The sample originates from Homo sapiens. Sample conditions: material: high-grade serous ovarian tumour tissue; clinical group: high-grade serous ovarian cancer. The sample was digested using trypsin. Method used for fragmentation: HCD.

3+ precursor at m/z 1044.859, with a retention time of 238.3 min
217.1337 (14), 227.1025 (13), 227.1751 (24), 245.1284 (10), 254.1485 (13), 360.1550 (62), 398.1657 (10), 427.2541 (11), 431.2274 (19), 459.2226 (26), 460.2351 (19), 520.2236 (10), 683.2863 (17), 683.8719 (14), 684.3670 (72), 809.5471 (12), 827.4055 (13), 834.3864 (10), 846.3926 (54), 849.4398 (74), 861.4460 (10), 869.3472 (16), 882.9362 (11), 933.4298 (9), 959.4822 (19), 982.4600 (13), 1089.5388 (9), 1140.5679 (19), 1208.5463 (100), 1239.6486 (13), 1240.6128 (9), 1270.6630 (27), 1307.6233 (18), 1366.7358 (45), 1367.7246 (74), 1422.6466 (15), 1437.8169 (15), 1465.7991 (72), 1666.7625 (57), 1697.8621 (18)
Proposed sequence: LLAEILREGNQEVPFDVPELWYEDEK as its M+1 isotope, probability 90%
Modifications: none
Formula: C143H215N33O46
Calculated mass: 3130.5499 Da
Explained intensity: 45%
Cleavages seen: 10 of 25
Source protein: Leucine-rich PPR motif-containing protein, mitochondrial (LRPPRC, P42704)
Species: Homo sapiens
Neutral mass: 3131.555 Da (M+1 peak)
Order not fixed by the main ion series: A3-E4, I5-E12, P14-F15, P18-E19, L20-W21, E23-K26
Fragment annotation: 1208.5463 [y9]; 1465.7991 [b13]; 360.1550 [int. PFD]; 1666.7625 [y13]; 1366.7358 [b12]; 459.2226 [int. VPFD]; 227.1751 [b2]; 1307.6233 [y10]; 683.2863 [y5]; 1422.6466 [y11]; 683.8719 [b12 2+]; 982.4600 [y7]; 427.2541 [b4]; 520.2236 [y4]